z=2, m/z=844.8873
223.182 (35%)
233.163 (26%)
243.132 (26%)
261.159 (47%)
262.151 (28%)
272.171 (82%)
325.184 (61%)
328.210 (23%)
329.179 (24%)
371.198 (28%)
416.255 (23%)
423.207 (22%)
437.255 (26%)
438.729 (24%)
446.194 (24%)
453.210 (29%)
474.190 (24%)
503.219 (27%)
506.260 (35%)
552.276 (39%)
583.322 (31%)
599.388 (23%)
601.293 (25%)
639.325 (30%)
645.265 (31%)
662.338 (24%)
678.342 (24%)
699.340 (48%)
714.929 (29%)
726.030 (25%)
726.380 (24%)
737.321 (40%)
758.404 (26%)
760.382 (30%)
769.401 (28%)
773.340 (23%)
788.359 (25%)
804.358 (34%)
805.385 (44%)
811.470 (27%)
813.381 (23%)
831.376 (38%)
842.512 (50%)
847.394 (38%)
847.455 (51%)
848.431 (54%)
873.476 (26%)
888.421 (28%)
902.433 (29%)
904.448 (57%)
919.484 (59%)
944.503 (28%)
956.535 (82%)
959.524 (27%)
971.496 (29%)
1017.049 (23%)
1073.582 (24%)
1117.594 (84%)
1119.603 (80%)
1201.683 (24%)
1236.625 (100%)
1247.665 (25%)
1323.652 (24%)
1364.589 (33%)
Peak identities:
y3 +YVR 437.255
y4 +D 552.276
y5 +F 699.340
y10 1364.589
b3 +NPL 325.184
b7 804.358
Suggested sequence: NPLNYDSWFDYVR (fairly confident)
Formula: C79H105N19O23; Monoisotopic mass: 1687.7631 Da; Matched intensity: 11%; Backbone bonds with an ion: 5 of 12; Precursor neutral mass: 1687.760 Da; Order not fixed by the main ion series: N1-L3, N4-S7, Y11-R13

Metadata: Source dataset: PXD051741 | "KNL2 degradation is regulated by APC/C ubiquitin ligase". The biological source of the sample is Arabidopsis thaliana. Conditions of this sample: extract: IgG bead affinity purification, in-gel tryptic digest. Digested with trypsin. Instrument = maXis.